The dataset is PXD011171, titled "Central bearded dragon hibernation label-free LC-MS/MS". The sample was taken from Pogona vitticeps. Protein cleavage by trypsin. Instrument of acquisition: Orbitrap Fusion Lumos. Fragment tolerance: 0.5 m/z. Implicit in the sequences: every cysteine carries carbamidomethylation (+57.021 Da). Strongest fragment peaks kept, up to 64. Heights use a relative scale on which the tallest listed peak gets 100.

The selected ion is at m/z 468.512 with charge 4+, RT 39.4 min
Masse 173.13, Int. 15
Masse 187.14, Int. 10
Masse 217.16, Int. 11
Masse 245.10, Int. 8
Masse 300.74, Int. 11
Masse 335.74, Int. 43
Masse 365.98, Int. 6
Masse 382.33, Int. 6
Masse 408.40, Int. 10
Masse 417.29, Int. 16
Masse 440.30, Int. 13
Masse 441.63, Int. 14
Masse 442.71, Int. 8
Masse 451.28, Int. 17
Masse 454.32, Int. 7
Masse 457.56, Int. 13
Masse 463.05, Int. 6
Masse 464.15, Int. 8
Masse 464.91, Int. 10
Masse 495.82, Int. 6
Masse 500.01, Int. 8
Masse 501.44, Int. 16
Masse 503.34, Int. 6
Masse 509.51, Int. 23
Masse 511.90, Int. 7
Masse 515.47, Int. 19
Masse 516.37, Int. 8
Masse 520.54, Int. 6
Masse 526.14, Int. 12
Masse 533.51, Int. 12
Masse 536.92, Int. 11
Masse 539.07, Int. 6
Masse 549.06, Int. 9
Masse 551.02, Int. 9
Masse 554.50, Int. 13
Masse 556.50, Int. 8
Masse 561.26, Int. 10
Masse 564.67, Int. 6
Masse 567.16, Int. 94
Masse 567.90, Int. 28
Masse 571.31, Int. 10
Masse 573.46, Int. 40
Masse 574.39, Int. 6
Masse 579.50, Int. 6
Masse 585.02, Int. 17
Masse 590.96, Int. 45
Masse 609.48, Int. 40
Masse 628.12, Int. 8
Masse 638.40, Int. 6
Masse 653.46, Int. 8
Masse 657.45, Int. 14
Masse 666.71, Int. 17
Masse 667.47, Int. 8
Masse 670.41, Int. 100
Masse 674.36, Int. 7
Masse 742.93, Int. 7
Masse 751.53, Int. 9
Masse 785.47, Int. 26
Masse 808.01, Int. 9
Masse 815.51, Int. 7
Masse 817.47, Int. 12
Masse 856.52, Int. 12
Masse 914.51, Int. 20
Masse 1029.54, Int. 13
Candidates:
#1 TATLNRTAKPFPGVQNR, near certain
PTMs: none | Elemental formula: C81H135N27O24 | Theoretical neutral mass: 1870.0173 Da | Bonds covered: 11 of 16 | Taxon: Pogona vitticeps | Residues the ladder does not order: T7-K9, G13-V14, Q15-R17
Ion assignments: y6 = 670.41, y15^3 = 567.16, y16^3 = 590.96, y6^2 = 335.74, y5 = 573.46, y8 = 914.51, b5 = 501.44, y3 = 417.29, b2 = 173.13, b6 = 657.45, y14^3 = 533.51, y7 = 817.47, precursor-H2O^4 = 464.15, y13^2 = 742.93, y5 isotope = 574.39